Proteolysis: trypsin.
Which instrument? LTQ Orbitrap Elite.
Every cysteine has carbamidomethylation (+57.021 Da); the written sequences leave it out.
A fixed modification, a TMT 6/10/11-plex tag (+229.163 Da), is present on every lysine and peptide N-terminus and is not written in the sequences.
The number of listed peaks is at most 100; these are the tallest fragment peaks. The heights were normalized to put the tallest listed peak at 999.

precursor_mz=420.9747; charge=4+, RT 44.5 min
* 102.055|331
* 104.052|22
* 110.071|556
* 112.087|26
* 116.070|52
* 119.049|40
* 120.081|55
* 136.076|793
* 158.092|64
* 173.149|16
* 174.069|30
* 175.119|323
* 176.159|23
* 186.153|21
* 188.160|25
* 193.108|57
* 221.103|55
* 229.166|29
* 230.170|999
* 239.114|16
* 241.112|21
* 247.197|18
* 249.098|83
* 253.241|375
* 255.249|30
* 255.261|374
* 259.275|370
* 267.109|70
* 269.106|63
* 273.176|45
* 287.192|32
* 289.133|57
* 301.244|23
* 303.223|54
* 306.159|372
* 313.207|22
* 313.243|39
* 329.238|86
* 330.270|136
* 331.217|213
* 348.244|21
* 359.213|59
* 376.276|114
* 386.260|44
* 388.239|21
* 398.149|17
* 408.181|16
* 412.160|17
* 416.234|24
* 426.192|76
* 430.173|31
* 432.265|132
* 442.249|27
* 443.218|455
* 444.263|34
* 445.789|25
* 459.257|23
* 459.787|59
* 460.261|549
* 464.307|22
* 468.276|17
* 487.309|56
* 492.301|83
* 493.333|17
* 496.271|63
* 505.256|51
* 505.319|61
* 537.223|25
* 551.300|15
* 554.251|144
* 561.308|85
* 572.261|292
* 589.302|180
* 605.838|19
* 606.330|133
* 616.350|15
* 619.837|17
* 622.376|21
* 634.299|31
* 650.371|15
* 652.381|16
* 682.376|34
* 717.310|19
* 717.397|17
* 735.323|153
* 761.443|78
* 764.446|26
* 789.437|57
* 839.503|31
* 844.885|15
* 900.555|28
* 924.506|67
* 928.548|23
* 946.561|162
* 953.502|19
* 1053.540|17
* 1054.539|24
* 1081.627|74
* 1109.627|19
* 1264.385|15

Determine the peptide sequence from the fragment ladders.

Taking the precursor at m/z 420.9747 with its charge of 4+, we get a neutral mass of 1679.870 Da.

With water plus a proton (19.018) as the starting point, the y ladder from the C-terminus reads:
y1 175.119: +156.101 = R
y2 306.159: +131.040 = M
y3 443.218: +137.059 = H
y4 572.261: +129.043 = E
y5 735.323: +163.062 = Y
Gap from the last y ion to MH+: 945.55 = an open gap

b ladder, starting at 1.007 for a proton, read from the N-terminus:
b1 331.217: +330.210 = T with the terminal +229.16
b2 460.261: +129.044 = E
b3 589.302: +129.041 = E
b4 946.561: +357.259 = K(+229.16)
b5 1109.627: +163.066 = Y

The matched peptide is TEEKYEHMR, calculated mass 1679.871 Da.

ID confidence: confident, 99%
Assigned peaks:
175.119,y(1)+ +R
306.159,y(2)+ +M
443.218,y(3)+ +H
572.261,y(4)+ +E
735.323,y(5)+ +Y
331.217,b(1)+ +T
460.261,b(2)+ +E
589.302,b(3)+ +E
946.561,b(4)+ +K
1109.627,b(5)+ +Y
619.837,b(6)++ +E
158.092,y(1)-NH3+
289.133,y(2)-NH3+
426.192,y(3)-NH3+
554.251,y(4)-H2O+
717.310,y(5)-H2O+
442.249,b(2)-H2O+
928.548,b(4)-H2O+
303.223,a(1)+
432.265,a(2)+
561.308,a(3)+
1081.627,a(5)+
239.114,int. EH-CO
241.112,int. HM-CO
249.098,int. EH-H2O
267.109,int. EH
269.106,int. HM
398.149,int. EHM
412.160,int. YEH-H2O
430.173,int. YEH
487.309,int. EK
616.350,int. EEK
650.371,int. EKY
102.055,immonium E
104.052,immonium M
110.071,immonium H
112.087,immonium R-NH3
136.076,immonium Y
230.170,intact tag